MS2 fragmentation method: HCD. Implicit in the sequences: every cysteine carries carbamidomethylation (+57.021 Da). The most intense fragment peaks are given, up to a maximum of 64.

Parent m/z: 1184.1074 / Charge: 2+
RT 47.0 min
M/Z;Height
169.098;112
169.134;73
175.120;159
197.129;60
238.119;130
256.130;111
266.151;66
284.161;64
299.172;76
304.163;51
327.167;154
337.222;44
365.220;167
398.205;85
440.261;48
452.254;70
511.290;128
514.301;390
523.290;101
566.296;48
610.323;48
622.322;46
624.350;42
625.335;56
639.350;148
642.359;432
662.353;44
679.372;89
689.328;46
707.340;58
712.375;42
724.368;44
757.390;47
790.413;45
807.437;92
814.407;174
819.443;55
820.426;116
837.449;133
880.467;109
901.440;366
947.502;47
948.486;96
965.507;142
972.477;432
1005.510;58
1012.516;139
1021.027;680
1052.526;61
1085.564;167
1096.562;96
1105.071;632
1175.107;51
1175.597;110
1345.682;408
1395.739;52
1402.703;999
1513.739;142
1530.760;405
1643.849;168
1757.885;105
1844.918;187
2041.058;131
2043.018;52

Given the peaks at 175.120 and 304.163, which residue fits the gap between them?
A difference of 129.043 is observed; it matches glutamate (E), residue mass 129.043.

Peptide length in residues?
Number of residues: 23.

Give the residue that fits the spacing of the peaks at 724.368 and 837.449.
The peaks are 113.081 apart, matching leucine or isoleucine (L/I) with residue mass 113.084.

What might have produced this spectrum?
ASPAPVSNLQGPYLASGDQPLER
Reliability: almost certain, 99%

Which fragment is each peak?
169.098 int(PA), 169.134 int(PV-CO), 175.120 y1, 197.129 int(PV), 238.119 b3-H2O, 256.130 b3, 266.151 int(PAP), 284.161 int(PVS), 299.172 a4, 304.163 y2, 327.167 b4, 365.220 int(PAPV), 398.205 int(PVSN), 452.254 int(PAPVS), 511.290 int(PVSNL), 514.301 y4, 523.290 b6, 566.296 int(PAPVSN), 610.323 b7, 624.350 y5-H2O, 625.335 y5-NH3, 639.350 int(PVSNLQ), 642.359 y5, 707.340 b8-NH3, 724.368 b8, 757.390 y6, 814.407 y7, 819.443 b9-H2O, 820.426 b9-NH3, 837.449 b9, 901.440 y8, 947.502 b10-H2O, 948.486 b10-NH3, 965.507 b10, 972.477 y9, 1005.510 b11-NH3, 1012.516 y19-NH3++, 1021.027 y19++, 1085.564 y10, 1096.562 y21-NH3++, 1105.071 y21++, 1175.107 precursor-H2O++, 1175.597 precursor-NH3++, 1345.682 y12, 1395.739 b14, 1402.703 y13, 1513.739 y14-NH3, 1530.760 y14, 1643.849 y15, 1757.885 y16, 1844.918 y17, 2041.058 y19

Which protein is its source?
Voltage-dependent L-type calcium channel subunit beta-1 (CACNB1, Q02641), residues 435 to 457.

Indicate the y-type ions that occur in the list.
y1, y2, y4, y5, y6, y7, y8, y9, y10, y12, y13, y14, y15, y16, y17, y19 and y21.

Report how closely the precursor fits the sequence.
theoretical_mz=1184.1006; error=+5.7 ppm.

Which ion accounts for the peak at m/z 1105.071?
That's y21++ at m/z 1105.071, in other words the last 21 residues (PAPVSNLQGPYLASGDQPLER), charge 2+.